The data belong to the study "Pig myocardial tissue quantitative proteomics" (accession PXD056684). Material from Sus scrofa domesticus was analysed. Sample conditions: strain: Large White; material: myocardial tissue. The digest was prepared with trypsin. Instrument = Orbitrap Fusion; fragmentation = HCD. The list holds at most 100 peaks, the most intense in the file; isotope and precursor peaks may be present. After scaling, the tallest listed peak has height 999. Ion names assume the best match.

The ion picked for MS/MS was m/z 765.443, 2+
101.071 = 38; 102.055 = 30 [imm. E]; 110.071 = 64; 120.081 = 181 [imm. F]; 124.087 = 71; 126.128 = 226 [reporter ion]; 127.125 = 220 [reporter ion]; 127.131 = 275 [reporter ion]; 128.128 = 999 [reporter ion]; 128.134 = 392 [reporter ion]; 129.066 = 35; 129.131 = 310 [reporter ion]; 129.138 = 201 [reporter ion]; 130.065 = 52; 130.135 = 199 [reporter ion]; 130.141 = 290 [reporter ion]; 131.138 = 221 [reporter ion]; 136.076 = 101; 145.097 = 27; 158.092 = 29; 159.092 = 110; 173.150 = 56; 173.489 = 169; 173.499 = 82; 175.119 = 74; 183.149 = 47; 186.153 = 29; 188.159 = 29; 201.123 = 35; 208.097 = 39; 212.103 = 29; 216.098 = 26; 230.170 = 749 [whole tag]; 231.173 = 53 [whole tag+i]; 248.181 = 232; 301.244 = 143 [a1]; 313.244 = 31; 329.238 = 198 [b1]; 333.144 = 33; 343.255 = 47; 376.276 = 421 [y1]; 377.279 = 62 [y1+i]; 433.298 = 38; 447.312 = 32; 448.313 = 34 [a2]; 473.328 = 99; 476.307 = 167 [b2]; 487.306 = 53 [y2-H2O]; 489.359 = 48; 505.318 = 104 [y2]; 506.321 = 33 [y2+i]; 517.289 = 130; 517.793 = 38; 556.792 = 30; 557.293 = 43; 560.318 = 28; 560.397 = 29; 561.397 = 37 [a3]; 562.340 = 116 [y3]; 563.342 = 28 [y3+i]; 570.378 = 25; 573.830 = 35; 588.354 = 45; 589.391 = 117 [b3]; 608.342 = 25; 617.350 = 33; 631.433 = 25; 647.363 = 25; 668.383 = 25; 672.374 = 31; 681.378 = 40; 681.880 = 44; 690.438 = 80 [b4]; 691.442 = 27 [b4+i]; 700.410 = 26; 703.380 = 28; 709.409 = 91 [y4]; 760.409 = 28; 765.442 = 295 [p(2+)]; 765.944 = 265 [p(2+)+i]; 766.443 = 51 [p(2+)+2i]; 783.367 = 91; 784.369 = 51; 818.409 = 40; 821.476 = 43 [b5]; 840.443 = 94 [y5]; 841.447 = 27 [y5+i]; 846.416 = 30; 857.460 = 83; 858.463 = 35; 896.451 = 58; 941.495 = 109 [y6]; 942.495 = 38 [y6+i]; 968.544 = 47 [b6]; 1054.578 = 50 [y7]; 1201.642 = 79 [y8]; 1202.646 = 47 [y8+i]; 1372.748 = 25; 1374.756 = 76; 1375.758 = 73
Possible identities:
1. (+229.16)-VFLTMFGEK(+229.16), very high, 99%
Share of listed intensity explained: 71% | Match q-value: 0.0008 | Peptide ends: one end was not made by the enzyme